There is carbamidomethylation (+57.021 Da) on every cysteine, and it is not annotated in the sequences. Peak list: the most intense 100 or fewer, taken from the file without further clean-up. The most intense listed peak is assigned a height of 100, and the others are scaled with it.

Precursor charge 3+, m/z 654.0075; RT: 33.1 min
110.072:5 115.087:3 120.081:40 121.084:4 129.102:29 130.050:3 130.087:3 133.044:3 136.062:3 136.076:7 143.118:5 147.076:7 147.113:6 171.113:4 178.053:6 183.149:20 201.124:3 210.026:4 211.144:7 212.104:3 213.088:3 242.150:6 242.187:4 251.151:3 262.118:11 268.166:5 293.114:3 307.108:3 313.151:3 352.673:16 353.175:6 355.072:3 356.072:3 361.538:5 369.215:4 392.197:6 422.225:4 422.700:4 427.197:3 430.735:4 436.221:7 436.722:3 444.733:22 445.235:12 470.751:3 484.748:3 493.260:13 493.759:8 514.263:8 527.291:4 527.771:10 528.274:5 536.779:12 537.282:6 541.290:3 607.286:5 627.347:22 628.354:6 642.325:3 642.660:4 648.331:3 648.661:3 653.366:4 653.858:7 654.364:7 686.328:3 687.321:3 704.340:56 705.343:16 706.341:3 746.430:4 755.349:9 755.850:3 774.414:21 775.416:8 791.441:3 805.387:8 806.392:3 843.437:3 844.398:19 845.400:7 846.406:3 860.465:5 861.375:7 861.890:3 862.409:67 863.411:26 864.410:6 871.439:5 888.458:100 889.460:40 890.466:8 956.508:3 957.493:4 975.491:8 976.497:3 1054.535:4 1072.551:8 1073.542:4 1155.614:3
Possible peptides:
1. VREEIFNPLGTPSQNMK (99%)
Cleavages seen: 11 of 16
Protein: Interferon-induced GTP-binding protein Mx2 (MX2, P20592)
Species: Homo sapiens
Ions assigned:
mz,ion
120.081,b2-NH3^2+
129.102,y1-H2O
130.087,y1-NH3
143.118,internal LG-CO
147.113,y1
171.113,internal LG
183.149,internal PL-CO
211.144,internal PL
212.104,internal NP
262.118,internal FN
268.166,internal PLG
313.151,internal PSQ
352.673,y6^2+
353.175,y6^2+ isotope
369.215,internal PLGT
392.197,y3
422.700,y8-H2O^2+
436.221,b7-NH3^2+
436.722,b7-NH3^2+ isotope
444.733,b7^2+
445.235,b7^2+ isotope
484.748,b8-NH3^2+
493.260,b8^2+
493.759,b8^2+ isotope
514.263,b4
527.771,y10-H2O^2+
528.274,internal REEI
536.779,y10^2+
537.282,y10^2+ isotope
541.290,b9-NH3^2+
607.286,y5
627.347,b5
628.354,b5 isotope
648.331,prec-NH3^3+
648.661,prec-NH3^3+ isotope
686.328,y6-H2O
687.321,y6-NH3
704.340,y6
705.343,y6 isotope
706.341,y6 2nd isotope
774.414,b6
775.416,b6 isotope
805.387,y7
806.392,y7 isotope
844.398,y8-H2O
845.400,y8-H2O isotope
846.406,y8-H2O 2nd isotope
860.465,a7
862.409,y8
863.411,y8 isotope
864.410,y8 2nd isotope
871.439,b7-NH3
888.458,b7
889.460,b7 isotope
890.466,b7 2nd isotope
957.493,y9-H2O
975.491,y9
976.497,y9 isotope
1054.535,y10-H2O
1072.551,y10
1155.614,b10

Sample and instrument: Source species: Homo sapiens. The study maps the p130Cas interactome in human umbilical vein endothelial cells and how it changes over time after VEGF stimulation. Cells overexpressing wild-type p130Cas or a non-phosphorylatable 15F mutant were stimulated with VEGF for 0, 10, 30 or 60 min, and p130Cas immunoprecipitates were analysed by label-free LC-MS/MS. Isotype-matched IgG control immunoprecipitates served as background controls, with three biological replicates each in technical duplicate. The sample: strain: HUVEC; material: endothelial cell lysate immunoprecipitate; treatment: untreated; time: 0 min; method: nanoLC-MS/MS Q Exactive, label-free DDA. Digestion of the proteins employed trypsin. Precursors were fragmented using HCD.